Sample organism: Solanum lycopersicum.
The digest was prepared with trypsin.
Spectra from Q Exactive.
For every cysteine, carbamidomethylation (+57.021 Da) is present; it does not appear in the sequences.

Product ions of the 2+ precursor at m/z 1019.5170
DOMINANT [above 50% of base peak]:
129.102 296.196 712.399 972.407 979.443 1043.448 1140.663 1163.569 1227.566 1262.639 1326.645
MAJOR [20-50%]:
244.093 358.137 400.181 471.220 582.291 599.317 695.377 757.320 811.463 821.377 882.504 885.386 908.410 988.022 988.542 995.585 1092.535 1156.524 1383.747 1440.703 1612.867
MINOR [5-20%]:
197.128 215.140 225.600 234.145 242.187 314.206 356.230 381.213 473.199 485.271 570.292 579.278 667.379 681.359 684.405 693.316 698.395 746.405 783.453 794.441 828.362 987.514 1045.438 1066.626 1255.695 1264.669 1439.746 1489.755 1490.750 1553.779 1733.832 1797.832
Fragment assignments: 1043.448 is y10 | 1326.645 is y13 | 1227.566 is y12 | 129.102 is y1-H2O | 979.443 is y10-CH4SO | 1262.639 is y13-CH4SO | 1163.569 is y12-CH4SO | 972.407 is y9 | 712.399 is b6 | 1156.524 is y11 | 582.291 is b5-NH3 | 599.317 is b5 | 882.504 is b8 | 908.410 is y9-CH4SO | 1092.535 is y11-CH4SO | 471.220 is int. NENI | 811.463 is b7 | 358.137 is int. NEN | 244.093 is int. NE | 695.377 is b6-NH3 | 885.386 is y8 | 821.377 is y8-CH4SO | 995.585 is b9 | 757.320 is y6 | 242.187 is b2 | 1553.779 is y15 | 356.230 is b3 | 684.405 is a6 | 381.213 is y3 | 234.145 is y2 | 693.316 is y6-CH4SO | 485.271 is b4 | 987.514 is precursor-CH4SO(2+) | 579.278 is y5-CH4SO | 794.441 is b7-NH3 | 698.395 is b14(2+) | 828.362 is y7 | 1066.626 is b10
Leading candidate: IKNENIVAIASGANM(ox)DFSK, probability 99%
Formula: C87H144N24O30S
Calculated mass: 2037.0201 Da
Precursor error: -0.3 ppm
Share of listed intensity explained: 74%
Cleavages seen: 15 of 18
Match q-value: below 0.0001
Precursor neutral mass: 2037.019 Da
Stretches of unproven order: I1-K2, M15-D16, S18-K19
Probably mixed in: ITVITQGADPVVVAEDGKVK/2 at m/z 1020.07, with 215.140 is b2 | 314.206 is b3 | 746.405 is y7 | 1140.663 is y11 | 1255.695 is y12 | 1383.747 is y14